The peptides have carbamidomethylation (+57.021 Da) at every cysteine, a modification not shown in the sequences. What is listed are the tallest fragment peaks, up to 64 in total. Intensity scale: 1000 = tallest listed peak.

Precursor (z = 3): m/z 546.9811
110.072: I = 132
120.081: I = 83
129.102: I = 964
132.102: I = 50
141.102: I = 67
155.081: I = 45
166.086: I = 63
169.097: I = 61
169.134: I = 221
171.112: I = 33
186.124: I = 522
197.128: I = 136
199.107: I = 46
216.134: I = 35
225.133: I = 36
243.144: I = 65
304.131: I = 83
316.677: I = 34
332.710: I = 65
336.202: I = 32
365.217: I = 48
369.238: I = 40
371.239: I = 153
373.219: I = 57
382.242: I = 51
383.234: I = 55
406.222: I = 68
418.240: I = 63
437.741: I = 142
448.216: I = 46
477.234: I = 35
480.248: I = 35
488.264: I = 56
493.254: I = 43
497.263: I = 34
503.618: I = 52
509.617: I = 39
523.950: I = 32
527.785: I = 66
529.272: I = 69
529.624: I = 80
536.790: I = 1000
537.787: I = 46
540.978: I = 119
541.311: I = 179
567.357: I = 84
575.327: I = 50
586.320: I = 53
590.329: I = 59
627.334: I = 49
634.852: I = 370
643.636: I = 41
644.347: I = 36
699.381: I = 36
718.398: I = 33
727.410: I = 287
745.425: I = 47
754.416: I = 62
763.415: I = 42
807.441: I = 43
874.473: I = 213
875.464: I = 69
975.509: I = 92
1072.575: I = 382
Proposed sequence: GKGKPVPTQ[Deamidated]GSRKGGAL, 99%
Mods: deamidation on Q9
Bond coverage: 9 of 16
Taxon: Homo sapiens
Neutral mass: 1637.921 Da
Order not shown by the fragments: G1-K2, G10-A16
Explained peaks:
- y1, 132.102
- b2-17, 169.097
- int. PV-28, 169.134
- int. PT-28, 171.112
- b2, 186.124
- int. PV, 197.128
- int. PT, 199.107
- b3-18, 225.133
- b3, 243.144
- b7^2, 332.710
- b4, 371.239
- y8^2, 373.219
- int. GKPV, 382.242
- b8^2, 383.234
- y9^2, 437.741
- y10^2, 488.264
- y11-18^2, 527.785
- y11^2, 536.790
- prec-18^3, 540.978
- prec-17^3, 541.311
- b6, 567.357
- y12^2, 586.320
- y13^2, 634.852
- y15-18^2, 718.398
- y15^2, 727.410
- y8, 745.425
- b16^2, 754.416
- y9, 874.473
- y11, 1072.575

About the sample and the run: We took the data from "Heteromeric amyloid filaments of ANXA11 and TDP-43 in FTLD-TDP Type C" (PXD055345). The analysed material came from Homo sapiens. Experimental condition: material: prefrontal cortex, sarkosyl-insoluble filament extract; clinical group: FTLD-TDP type C; extract: sarkosyl-insoluble, chymotrypsin digest; fraction: 3. The digesting enzyme was chymotrypsin. MS/MS on Q Exactive Plus, fragmentation by HCD.